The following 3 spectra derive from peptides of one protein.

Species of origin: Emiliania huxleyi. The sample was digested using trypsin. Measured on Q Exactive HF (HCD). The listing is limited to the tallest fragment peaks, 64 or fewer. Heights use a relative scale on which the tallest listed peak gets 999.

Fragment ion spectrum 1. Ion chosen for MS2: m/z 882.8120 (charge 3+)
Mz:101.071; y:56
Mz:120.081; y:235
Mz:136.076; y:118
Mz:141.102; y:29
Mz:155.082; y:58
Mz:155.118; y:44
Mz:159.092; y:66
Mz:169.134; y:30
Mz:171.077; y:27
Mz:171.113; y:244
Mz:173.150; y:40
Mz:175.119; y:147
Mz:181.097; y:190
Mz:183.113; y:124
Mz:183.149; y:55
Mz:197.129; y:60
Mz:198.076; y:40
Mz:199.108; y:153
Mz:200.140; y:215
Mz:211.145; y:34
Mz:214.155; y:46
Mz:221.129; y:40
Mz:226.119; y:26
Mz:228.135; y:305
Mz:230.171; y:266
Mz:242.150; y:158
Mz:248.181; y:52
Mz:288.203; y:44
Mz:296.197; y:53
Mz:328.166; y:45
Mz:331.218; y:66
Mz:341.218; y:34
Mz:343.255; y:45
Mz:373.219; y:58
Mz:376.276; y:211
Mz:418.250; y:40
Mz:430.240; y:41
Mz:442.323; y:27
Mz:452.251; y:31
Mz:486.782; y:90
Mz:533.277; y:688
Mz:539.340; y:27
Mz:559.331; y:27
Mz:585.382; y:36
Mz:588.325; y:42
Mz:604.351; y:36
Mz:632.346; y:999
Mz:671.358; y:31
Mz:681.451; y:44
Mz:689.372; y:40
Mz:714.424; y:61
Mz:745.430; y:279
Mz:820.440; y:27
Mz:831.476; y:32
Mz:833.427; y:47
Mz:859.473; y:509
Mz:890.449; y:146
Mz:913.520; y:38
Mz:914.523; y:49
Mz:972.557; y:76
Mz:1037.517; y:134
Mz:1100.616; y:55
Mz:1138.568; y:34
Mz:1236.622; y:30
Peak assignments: 175.119 is y(1), 288.203 is y(2), 588.325 is y(5), 689.372 is y(6), 833.427 is y(8), 890.449 is y(9), 1037.517 is y(10), 1138.568 is y(11), 331.218 is b(1), 418.250 is b(2), 533.277 is b(3), 632.346 is b(4), 745.430 is b(5), 859.473 is b(6), 972.557 is b(7), 1100.616 is b(8), 671.358 is y(6)-H2O, 604.351 is a(4), 831.476 is a(6), 171.113 is PT-CO internal, 181.097 is PT-H2O internal, 183.149 is IP-CO internal, 199.108 is PT internal, 200.140 is LN-CO internal, 211.145 is IP internal, 214.155 is LQ-CO internal, 228.135 is LN internal, 242.150 is LQ internal, 341.218 is LNL internal, 101.071 is immonium Q, 120.081 is immonium F, 159.092 is immonium W, 230.171 is cleaved tag
First choice: (+229.16)-TSDVLNLQIPTPTFGGSTGGWLR
ID confidence: near certain, 99%

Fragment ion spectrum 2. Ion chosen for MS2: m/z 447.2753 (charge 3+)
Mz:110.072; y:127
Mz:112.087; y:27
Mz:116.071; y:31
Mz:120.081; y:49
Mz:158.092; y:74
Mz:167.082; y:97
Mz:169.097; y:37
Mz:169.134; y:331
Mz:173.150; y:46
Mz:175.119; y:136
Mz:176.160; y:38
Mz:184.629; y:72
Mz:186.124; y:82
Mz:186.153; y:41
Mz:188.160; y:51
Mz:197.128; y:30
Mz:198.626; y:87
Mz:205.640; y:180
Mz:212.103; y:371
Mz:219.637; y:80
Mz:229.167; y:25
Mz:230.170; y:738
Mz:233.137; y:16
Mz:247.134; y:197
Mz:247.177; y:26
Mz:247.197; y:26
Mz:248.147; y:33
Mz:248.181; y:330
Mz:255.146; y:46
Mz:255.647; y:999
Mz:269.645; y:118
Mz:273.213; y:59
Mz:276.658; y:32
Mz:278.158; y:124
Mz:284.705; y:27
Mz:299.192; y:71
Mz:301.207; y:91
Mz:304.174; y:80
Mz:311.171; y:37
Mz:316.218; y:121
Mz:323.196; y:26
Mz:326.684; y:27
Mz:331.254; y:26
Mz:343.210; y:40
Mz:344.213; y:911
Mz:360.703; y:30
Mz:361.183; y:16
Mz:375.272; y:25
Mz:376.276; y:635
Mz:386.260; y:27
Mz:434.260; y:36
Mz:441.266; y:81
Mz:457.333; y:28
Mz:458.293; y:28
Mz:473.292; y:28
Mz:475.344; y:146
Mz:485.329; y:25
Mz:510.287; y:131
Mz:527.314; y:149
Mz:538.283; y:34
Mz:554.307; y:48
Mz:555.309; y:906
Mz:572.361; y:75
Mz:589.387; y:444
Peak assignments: 376.276 is y(1), 475.344 is y(2), 589.387 is y(3), 344.213 is b(1), 441.266 is b(2), 555.309 is b(3), 457.333 is y(2)-H2O, 572.361 is y(3)-NH3, 538.283 is b(3)-NH3, 316.218 is a(1), 527.314 is a(3), 311.171 is NPV internal, 230.170 is cleaved tag
First choice: (+229.16)-NPNPVNVK(+229.16)
ID confidence: near certain, 99%

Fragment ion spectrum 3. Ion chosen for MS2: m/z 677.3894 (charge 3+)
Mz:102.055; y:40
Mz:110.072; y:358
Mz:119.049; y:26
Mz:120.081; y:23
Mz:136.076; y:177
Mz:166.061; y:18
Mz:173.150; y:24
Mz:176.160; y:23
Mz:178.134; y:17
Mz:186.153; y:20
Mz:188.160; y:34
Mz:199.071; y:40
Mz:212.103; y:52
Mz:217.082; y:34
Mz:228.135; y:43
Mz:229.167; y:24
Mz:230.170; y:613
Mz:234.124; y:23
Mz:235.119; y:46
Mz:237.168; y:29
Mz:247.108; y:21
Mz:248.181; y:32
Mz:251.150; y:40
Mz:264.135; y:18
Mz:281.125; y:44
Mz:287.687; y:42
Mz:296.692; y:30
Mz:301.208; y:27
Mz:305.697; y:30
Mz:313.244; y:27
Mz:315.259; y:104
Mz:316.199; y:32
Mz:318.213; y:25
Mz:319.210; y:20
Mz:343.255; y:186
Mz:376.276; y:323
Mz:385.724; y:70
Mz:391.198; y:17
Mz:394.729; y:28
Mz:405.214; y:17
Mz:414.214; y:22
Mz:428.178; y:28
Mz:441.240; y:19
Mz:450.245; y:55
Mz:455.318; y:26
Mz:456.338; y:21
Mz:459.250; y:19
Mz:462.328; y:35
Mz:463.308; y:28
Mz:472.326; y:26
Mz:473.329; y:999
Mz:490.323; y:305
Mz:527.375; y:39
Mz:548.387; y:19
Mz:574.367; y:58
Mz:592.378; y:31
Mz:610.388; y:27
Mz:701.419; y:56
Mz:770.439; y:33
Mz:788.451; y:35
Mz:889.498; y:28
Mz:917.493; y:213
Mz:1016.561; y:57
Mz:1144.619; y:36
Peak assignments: 376.276 is y(1), 473.329 is y(2), 237.168 is y(2)++, 610.388 is y(3), 305.697 is y(3)++, 343.255 is b(1), 490.323 is b(2), 701.419 is b(4), 788.451 is b(5), 917.493 is b(6), 1016.561 is b(7), 1144.619 is b(8), 455.318 is y(2)-H2O, 592.378 is y(3)-H2O, 770.439 is b(5)-H2O, 315.259 is a(1), 462.328 is a(2), 889.498 is a(6), 199.071 is SE-H2O internal, 212.103 is PN internal, 217.082 is SE internal, 228.135 is VQ internal, 235.119 is HP internal, 251.150 is LH internal, 391.198 is VQY internal, 405.214 is QYL internal, 414.214 is YLH internal, 428.178 is PNSE internal, 102.055 is immonium E, 110.072 is immonium H, 120.081 is immonium F, 136.076 is immonium Y, 230.170 is cleaved tag
First choice: (+229.16)-IFPNSEVQYLHPK(+229.16)
ID confidence: near certain, 99%

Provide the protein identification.
Photosystem I reaction center subunit II (psaD, Q4G369).

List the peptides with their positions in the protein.
TSDVLNLQIPTPTFGGSTGGWLR (2-24), IFPNSEVQYLHPK (90-102), NPNPVNVK (127-134).

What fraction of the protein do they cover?
44 of the 142 residues, or 31%.